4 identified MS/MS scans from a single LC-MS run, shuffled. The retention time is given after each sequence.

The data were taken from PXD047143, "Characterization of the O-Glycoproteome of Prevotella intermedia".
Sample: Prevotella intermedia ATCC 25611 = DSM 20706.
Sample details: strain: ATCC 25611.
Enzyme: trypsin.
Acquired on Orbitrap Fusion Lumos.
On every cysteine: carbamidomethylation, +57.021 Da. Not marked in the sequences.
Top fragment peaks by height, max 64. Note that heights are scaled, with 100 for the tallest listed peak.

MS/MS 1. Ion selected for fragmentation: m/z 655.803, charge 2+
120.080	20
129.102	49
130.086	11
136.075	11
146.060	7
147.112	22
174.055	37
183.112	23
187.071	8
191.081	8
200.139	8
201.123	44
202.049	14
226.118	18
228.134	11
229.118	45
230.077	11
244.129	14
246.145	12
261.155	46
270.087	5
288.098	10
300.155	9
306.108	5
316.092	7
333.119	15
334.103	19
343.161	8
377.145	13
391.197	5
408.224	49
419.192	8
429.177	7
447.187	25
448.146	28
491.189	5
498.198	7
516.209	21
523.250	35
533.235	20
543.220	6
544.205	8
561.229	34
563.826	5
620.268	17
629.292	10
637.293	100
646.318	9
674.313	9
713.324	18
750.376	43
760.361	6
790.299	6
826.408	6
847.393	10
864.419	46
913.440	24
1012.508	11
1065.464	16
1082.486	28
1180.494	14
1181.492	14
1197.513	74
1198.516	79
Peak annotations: y5 at 637.293 | y9 iso1 at 1198.516 | y9 at 1197.513 | y1-H2O at 129.102 | y3 at 408.224 | y2 at 261.155 | y7 at 864.419 | b2 at 229.118 | a2 at 201.123 | y6 at 750.376 | y4 at 523.250 | b4 at 561.229 | int DW(diox)N at 448.146 | y8 at 1082.486 | b3 at 447.187 | y1 at 147.112 | y8-NH3(2+) at 533.235 | imm F at 120.080 | int DW(diox) at 334.103 | y5-NH3 at 620.268 | y8-NH3 at 1065.464 | int W(diox)N at 333.119 | y2-NH3 at 244.129 | y9-NH3 iso1 at 1181.492 | y9-NH3 at 1180.494 | int NDF at 377.145 | y1-NH3 at 130.086 | int NI at 228.134 | int ND at 230.077 | y7-NH3 at 847.393 | b5 at 674.313 | a5 at 646.318 | int IND at 343.161 | int NI-CO at 200.139 | b4-NH3 at 544.205 | a3 at 419.192 | b3-H2O at 429.177 | b4-H2O at 543.220 | y3-NH3 at 391.197 | int NDFN at 491.189 | int DW(diox)-CO at 306.108
Candidates, best first:
- IDW(diox)NINDFNK - 90%
RT: 42.3 min

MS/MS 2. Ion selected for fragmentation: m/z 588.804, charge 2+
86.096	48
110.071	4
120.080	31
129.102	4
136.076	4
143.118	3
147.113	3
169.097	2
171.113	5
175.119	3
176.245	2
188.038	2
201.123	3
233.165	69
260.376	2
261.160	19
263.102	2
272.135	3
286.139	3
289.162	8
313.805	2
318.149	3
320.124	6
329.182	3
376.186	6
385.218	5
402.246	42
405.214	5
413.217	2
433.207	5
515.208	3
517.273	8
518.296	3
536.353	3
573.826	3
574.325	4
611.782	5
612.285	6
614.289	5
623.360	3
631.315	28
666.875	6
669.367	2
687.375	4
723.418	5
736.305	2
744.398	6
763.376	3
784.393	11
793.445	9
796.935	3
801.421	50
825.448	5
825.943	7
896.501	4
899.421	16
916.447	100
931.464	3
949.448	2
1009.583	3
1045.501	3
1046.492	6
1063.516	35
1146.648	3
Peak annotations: y8 at 916.447 | a2 at 233.165 | y7 at 801.421 | imm L/I at 86.096 | y3 at 402.246 | y9 at 1063.516 | imm F at 120.080 | y5 at 631.315 | b2 at 261.160 | y8-NH3 at 899.421 | y7-NH3 at 784.393 | y2 at 289.162 | y4 at 517.273 | b3 at 376.186 | int FDG at 320.124 | y9-NH3 at 1046.492 | y6 at 744.398 | b4 at 433.207 | y3-NH3 at 385.218 | y5-NH3 at 614.289 | int GL at 171.113 | a4 at 405.214 | int GL-CO at 143.118 | int DGL at 286.139 | y9-H2O at 1045.501 | y2-NH3 at 272.135 | int FD at 263.102
Candidates, best first:
- IFDGLNDIRN - 99%
RT: 40.0 min

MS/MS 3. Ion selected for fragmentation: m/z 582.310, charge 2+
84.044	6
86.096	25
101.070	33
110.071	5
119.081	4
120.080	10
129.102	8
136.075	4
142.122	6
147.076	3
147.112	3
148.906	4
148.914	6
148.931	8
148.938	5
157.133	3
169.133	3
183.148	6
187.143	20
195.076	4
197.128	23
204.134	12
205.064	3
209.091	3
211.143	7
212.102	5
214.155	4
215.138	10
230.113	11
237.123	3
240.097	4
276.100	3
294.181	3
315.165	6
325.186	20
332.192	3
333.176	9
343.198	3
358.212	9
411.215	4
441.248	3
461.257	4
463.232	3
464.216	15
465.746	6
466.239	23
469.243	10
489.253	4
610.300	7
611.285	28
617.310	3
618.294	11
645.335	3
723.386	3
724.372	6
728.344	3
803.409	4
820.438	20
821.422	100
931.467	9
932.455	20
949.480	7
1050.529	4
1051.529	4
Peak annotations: y7 at 821.422 | imm Q at 101.070 | y5 at 611.285 | imm L/I at 86.096 | b2-H2O at 197.128 | y8-NH3 at 932.455 | b3-H2O at 325.186 | a2 at 187.143 | y4 at 464.216 | y2 at 204.134 | int PIFMQ(deam) at 618.294 | int TQ at 230.113 | b2 at 215.138 | imm F at 120.080 | int PIF at 358.212 | y3 at 333.176 | y1-H2O at 129.102 | int PI at 211.143 | y8 at 949.480 | imm Q-NH3 at 84.044 | int PI-CO at 183.148 | y6 at 724.372 | y3-H2O at 315.165 | int TQ-H2O at 212.102 | int PIFM at 489.253 | y7(2+) at 411.215 | y9 iso1 at 1051.529 | y9 at 1050.529 | y1 at 147.112 | b3 at 343.198
Candidates, best first:
- LTQPIFMQ(deam)GK - 98%
RT: 36.9 min

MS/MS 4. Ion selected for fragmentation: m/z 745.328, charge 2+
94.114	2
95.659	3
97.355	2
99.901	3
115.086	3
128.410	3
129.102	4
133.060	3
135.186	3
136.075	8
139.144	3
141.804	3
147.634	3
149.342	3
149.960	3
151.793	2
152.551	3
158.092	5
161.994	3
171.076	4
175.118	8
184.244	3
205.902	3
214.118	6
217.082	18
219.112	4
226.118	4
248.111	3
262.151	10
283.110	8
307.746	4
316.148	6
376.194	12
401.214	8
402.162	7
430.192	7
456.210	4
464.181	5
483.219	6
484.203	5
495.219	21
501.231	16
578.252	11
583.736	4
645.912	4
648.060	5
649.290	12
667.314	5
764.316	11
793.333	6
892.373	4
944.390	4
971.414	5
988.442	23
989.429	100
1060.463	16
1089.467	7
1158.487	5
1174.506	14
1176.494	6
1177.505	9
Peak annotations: y9 at 989.429 | y9(2+) at 495.219 | b2 at 217.082 | b5 at 501.231 | y10 at 1060.463 | y11 at 1174.506 | y3 at 376.194 | y6 at 649.290 | y7 at 764.316 | y5 at 578.252 | y2 at 262.151 | y1 at 175.118 | int QDAS at 402.162 | b4 at 430.192 | int VN at 214.118 | b3 at 316.148 | b5-H2O at 483.219 | b5-NH3 at 484.203 | y1-NH3 at 158.092 | y9-H2O at 971.414 | int PQ at 226.118 | y8 at 892.373
Candidates, best first:
- TDVNAPQDASN(deam)NSR - 90%
- TDVNAPQDASNN(deam)SR - 5%
Localization is not certain.
RT: 21.3 min